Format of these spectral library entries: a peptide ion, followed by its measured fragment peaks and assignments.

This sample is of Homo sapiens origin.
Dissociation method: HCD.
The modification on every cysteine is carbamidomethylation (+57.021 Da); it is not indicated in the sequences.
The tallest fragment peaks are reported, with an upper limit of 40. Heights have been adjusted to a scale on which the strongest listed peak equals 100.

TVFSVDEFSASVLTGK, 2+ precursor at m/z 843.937
120.082 / 37.8 (imm F)
129.103 / 6.9 (y(1)-H2O)
149.923 / 4.1
155.002 / 4.0
173.129 / 79.8 (a(2))
201.124 / 73.3 (b(2))
204.135 / 10.6 (y(2))
207.114 / 5.8 (internal-FS-CO)
211.909 / 5.4
235.109 / 7.4 (internal-FS)
251.477 / 4.9
257.014 / 5.2
262.810 / 6.1
272.172 / 12.9
275.656 / 6.0
305.183 / 13.8 (y(3))
316.166 / 14.9
417.215 / 35.3 (b(4)-H2O)
418.267 / 10.0 (y(4))
435.225 / 7.9 (b(4))
604.374 / 22.1 (y(6))
616.420 / 7.3
663.126 / 7.3
675.410 / 10.7 (y(7))
762.440 / 56.6 (y(8))
909.503 / 33.2 (y(9))
980.517 / 10.4
1038.545 / 9.8 (y(10))
1039.545 / 11.2 (y(10) isotope)
1153.574 / 100.0 (y(11))
1252.638 / 14.7 (y(12))
1339.678 / 51.7 (y(13))
1486.743 / 31.8 (y(14))
1630.370 / 9.7
Assignment confidence: 99%

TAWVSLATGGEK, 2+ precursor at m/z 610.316
104.053 / 9.5
120.081 / 7.7
129.102 / 10.9 (y(1)-H2O)
130.086 / 8.6 (y(1)-NH3)
131.081 / 11.8 (internal-TG-CO)
145.097 / 28.0 (a(2))
147.112 / 18.4 (y(1))
159.076 / 10.7 (internal-TG)
159.091 / 95.3 (imm W)
173.092 / 21.8 (b(2))
186.123 / 12.8
187.086 / 9.0
201.105 / 11.4
229.100 / 7.9
239.094 / 8.1
241.133 / 8.7
244.092 / 10.6 (internal-GGE)
258.159 / 29.2 (internal-WV-CO)
273.119 / 14.3
286.154 / 10.3 (internal-WV)
299.061 / 7.6
355.069 / 38.8
359.171 / 34.5 (b(3))
390.197 / 10.7 (y(4))
456.316 / 15.3
457.721 / 27.9
491.245 / 18.2 (y(5))
515.763 / 8.9 (y(10)-NH3^2+)
557.303 / 34.6
562.281 / 20.4 (y(6))
667.344 / 12.5
668.336 / 15.4
675.367 / 17.5 (y(7))
685.348 / 18.4
762.397 / 100.0 (y(8))
817.384 / 7.9
846.468 / 17.3
861.465 / 49.4 (y(9))
914.437 / 36.1
1047.543 / 22.1 (y(10))
Assignment confidence: 99%